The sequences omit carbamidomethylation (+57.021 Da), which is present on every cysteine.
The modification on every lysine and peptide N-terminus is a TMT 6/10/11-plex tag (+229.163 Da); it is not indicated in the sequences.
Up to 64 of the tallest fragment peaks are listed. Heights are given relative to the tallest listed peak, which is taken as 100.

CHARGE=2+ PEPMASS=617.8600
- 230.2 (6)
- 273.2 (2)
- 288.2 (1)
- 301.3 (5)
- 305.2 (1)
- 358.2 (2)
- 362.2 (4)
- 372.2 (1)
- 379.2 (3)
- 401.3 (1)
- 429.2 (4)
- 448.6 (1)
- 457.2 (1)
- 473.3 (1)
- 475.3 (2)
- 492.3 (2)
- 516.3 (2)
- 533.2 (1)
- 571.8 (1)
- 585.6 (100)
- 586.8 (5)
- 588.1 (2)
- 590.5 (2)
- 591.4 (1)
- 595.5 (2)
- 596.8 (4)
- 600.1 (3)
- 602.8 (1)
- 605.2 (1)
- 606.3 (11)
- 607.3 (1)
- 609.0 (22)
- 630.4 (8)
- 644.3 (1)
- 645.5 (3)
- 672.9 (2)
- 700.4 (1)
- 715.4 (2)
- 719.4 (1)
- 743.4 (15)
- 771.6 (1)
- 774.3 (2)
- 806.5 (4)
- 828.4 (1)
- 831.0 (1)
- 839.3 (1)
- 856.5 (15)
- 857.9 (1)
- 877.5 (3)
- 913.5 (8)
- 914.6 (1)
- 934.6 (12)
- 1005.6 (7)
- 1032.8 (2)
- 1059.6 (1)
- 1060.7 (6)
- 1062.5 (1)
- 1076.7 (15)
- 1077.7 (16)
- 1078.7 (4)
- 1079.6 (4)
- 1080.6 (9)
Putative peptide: AGASNLIGFR (prob. 0.99)
Intensity explained: 33%
Cleavages seen: 8 of 9
Protein match: Dolichyl-diphosphooligosaccharide--protein glycosyltransferase subunit 1 (PAPYR_1777, A0ABQ8UTC9)
Location: 658-667
Measured neutral mass: 1233.705 Da
Annotated peaks: 273.2 -> a(1); 301.3 -> b(1); 358.2 -> b(2); 362.2 -> y(3)-NH3; 379.2 -> y(3); 429.2 -> b(3); 609.0 -> prec-H2O++; 630.4 -> b(5); 743.4 -> b(6); 806.5 -> y(7); 856.5 -> b(7); 877.5 -> y(8); 913.5 -> b(8); 914.6 -> b(8) M+1; 934.6 -> y(9); 1060.7 -> b(9)

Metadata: The sample comes from Paratrimastix pyriformis. Sample details: material: cells; tmt channels: differential centrifugation subcellular fractions (LOPIT). Protein cleavage by trypsin. Instrument and fragmentation method: Orbitrap Fusion, CID. Fragment tolerance: 0.5 m/z.